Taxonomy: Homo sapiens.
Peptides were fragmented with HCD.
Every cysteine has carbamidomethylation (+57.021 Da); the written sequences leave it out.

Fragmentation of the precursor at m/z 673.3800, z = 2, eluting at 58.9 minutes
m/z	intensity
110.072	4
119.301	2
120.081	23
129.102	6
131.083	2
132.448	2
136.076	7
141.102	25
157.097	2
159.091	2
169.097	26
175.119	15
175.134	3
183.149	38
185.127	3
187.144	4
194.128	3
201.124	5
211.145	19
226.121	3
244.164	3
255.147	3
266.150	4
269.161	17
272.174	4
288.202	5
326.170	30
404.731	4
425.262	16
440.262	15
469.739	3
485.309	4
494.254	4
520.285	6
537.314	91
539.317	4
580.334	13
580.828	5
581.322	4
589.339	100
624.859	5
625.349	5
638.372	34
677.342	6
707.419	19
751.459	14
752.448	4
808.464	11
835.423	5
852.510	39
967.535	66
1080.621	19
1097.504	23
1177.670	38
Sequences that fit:
#1 PAPLDTINVHLR: 0.99
Mods: none
Molecular formula: C60H100N18O17
Error: -4.4 ppm
Share of listed intensity explained: 63%
Protein match: Lysosomal alpha-glucosidase (GAA, P10253)
Position in protein: 808-819
Species: Homo sapiens
Observed mass: 1344.745 Da
Identified fragments: 175.119 = y(1) | 288.202 = y(2) | 425.262 = y(3) | 638.372 = y(5) | 751.459 = y(6) | 852.510 = y(7) | 967.535 = y(8) | 1080.621 = y(9) | 1177.670 = y(10) | 589.339 = y(10)++ | 624.859 = y(11)++ | 169.097 = b(2) | 266.150 = b(3) | 580.334 = y(10)-H2O++ | 580.828 = y(10)-NH3++ | 141.102 = a(2) | 183.149 = int. PL-CO | 211.145 = int. PL | 326.170 = int. PLD | 110.072 = Imm-H